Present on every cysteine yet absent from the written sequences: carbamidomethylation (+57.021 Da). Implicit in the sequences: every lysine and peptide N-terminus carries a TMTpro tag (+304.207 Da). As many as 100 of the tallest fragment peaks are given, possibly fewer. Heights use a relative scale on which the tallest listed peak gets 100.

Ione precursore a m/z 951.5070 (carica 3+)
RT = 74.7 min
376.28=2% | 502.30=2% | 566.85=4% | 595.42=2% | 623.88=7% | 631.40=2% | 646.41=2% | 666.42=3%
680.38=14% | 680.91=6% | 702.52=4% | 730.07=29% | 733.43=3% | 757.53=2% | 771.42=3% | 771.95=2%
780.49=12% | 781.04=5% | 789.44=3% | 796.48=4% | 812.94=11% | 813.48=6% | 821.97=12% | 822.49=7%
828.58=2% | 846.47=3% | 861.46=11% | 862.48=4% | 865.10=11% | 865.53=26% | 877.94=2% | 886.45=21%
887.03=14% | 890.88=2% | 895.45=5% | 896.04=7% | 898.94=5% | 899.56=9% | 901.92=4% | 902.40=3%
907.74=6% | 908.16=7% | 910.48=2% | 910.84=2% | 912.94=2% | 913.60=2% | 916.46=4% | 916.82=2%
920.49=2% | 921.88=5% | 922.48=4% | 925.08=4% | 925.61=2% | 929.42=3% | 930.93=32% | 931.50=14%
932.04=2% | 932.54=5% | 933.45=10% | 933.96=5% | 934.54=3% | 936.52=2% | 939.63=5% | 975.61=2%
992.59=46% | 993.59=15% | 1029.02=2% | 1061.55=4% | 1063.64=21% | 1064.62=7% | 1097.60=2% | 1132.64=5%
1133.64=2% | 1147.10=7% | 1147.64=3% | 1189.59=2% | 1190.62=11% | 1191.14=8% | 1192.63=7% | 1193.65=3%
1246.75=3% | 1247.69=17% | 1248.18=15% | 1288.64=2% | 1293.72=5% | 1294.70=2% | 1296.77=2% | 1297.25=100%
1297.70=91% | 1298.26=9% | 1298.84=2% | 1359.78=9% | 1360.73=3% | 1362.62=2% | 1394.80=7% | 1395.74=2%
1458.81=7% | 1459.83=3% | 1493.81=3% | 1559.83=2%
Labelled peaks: 376.28: b1 | 631.40: b4 | 680.38: b13(2+) | 702.52: b5 | 730.07: b14(2+) | 780.49: b15(2+) | 789.44: b6 | 796.48: y7 | 821.97: b16-H2O(2+) | 846.47: b7 | 861.46: y17(2+) | 886.45: b17-H2O(2+) | 930.93: b18(2+) | 933.45: b8 | 992.59: y9 | 993.59: y9 M+1 | 1061.55: b9 | 1063.64: y10 | 1064.62: y10 M+1 | 1132.64: b10 | 1133.64: b10 M+1 | 1147.10: b22(2+) | 1190.62: b23(2+) | 1192.63: y11 | 1193.65: y11 M+1 | 1246.75: b12 | 1247.69: b24(2+) | 1293.72: y12 | 1294.70: y12 M+1 | 1297.25: b25(2+) | 1359.78: b13 | 1360.73: b13 M+1 | 1394.80: y13 | 1395.74: y13 M+1 | 1458.81: b14 | 1459.83: b14 M+1 | 1493.81: y14 | 1559.83: b15
Putative peptide: AGPTASGSQAGGIVTTEAPVHVSNVQL
Est. probability: 0.99
Modifications: only the fixed ones | Chemical formula: C116[13C]7H203N33[15N]2O42 | Monoisotopic mass: 2851.5000 Da | Precursor mass error: -0.3 ppm | Explained intensity: 54% | Bonds covered: 20 of 26 | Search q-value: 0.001 | From protein: Large ribosomal subunit protein uL24 (rplX, A0A291QEB9) | Position in protein: 47-73 | Species: Streptomyces formicae | Observed mass: 2851.499 Da | Stretches of unproven order: G2-T4, P19-V20, H21-V22, Q26-L27

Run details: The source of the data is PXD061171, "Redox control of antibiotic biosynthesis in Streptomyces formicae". The sample was prepared from Streptomyces formicae. Sample conditions: material: whole-cell biomass; medium: SFM agar; time: 5 days growth. The digest was prepared with trypsin. MS/MS on Orbitrap Eclipse, fragmentation by CID. Expect fragment mass errors of up to 0.5 m/z.